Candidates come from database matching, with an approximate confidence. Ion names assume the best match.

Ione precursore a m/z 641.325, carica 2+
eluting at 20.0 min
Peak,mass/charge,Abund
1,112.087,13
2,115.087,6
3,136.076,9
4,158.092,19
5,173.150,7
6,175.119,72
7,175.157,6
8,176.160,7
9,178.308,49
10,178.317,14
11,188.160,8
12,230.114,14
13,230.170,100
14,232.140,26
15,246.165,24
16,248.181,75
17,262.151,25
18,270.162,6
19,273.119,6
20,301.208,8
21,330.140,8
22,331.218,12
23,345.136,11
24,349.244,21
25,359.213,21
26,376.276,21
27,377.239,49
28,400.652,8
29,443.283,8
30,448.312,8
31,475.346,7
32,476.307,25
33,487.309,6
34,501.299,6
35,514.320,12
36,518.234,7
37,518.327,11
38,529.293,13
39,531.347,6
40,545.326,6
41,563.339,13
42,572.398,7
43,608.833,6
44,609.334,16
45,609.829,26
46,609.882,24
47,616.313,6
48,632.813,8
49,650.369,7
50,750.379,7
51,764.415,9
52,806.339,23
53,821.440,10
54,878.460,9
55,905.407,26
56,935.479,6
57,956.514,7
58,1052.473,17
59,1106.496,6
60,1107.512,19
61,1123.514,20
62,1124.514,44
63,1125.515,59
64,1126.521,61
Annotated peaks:
y1: 175.119
y6: 518.234
y9: 806.339
y10: 905.407
b1: 377.239
b2: 476.307
b3: 563.339
b4: 650.369
b5: 764.415
b6: 821.440
b7: 878.460
b8: 935.479
y1-NH3: 158.092
y2-NH3: 273.119
y3-NH3: 330.140
b3-H2O: 545.326
a1: 349.244
a2: 448.312
parent-NH3^2: 632.813
Imm-R-NH3: 112.087
intact tag: 230.170
ID: [TMT6plex]-FVSSNGGGGDR 99%
Modifications: a TMT 6/10/11-plex tag on the N-terminus; Formula: C50[13C]4H85N16[15N]O19; Calculated mass: 1280.6312 Da; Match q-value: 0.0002; Measured neutral mass: 1280.635 Da

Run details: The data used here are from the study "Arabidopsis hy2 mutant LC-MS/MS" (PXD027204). The origin of the sample is Arabidopsis thaliana. The peptides result from digestion with trypsin. Measured on Orbitrap Fusion Lumos (HCD).